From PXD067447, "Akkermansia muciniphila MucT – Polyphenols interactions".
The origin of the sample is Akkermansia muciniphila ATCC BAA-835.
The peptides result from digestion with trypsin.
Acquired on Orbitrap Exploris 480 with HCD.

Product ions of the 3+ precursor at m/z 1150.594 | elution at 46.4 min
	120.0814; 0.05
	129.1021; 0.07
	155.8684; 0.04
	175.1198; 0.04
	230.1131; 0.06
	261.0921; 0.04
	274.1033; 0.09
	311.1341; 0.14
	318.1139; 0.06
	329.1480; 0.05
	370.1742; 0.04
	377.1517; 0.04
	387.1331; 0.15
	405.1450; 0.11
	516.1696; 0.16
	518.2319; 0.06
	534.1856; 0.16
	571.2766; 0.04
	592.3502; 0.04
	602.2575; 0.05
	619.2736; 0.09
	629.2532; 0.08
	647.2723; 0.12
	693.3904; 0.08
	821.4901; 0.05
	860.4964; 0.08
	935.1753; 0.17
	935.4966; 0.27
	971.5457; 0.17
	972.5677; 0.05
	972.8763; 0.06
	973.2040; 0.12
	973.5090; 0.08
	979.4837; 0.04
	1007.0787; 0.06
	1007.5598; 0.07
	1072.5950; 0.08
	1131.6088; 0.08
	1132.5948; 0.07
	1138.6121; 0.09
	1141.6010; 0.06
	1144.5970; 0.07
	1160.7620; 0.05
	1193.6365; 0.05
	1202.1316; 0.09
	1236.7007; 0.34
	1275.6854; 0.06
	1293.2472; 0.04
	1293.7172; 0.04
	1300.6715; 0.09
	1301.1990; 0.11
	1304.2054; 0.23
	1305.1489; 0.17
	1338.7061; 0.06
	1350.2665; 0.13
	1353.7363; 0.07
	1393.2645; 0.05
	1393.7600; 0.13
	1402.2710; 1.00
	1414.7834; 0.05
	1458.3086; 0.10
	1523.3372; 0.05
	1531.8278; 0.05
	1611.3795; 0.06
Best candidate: ESGMELPVGFQMMAPHFREDLLLKTGFALGK [0.90]
Molecular formula: C156H245N39O43S3
Explained intensity: 38%
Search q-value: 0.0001
Taxon: Akkermansia muciniphila
Precursor neutral mass: 3448.760 Da
Stretches of unproven order: E1-G3, Q11-M12, P15-D20, G26-K31
Explained peaks: {"F immonium": 120.0814, "y1-18": 129.1021, "b3": 274.1033, "int. GME": 318.1139, "a4": 377.1517, "b4-18": 387.1331, "b4": 405.1450, "b5-18": 516.1696, "b5": 534.1856, "y6": 592.3502, "a6": 619.2736, "b6-18": 629.2532, "b6": 647.2723, "y7": 693.3904, "y8": 821.4901, "y17(2+)": 971.5457, "y18(2+)": 1007.0787, "y19(2+)": 1072.5950, "p-18(3+)": 1144.5970, "y11": 1160.7620, "y21-17(2+)": 1193.6365, "y21(2+)": 1202.1316, "y22(2+)": 1275.6854, "y23(2+)": 1304.2054, "y24(2+)": 1353.7363, "y25-18(2+)": 1393.2645, "y25-18(2+) 13C": 1393.7600}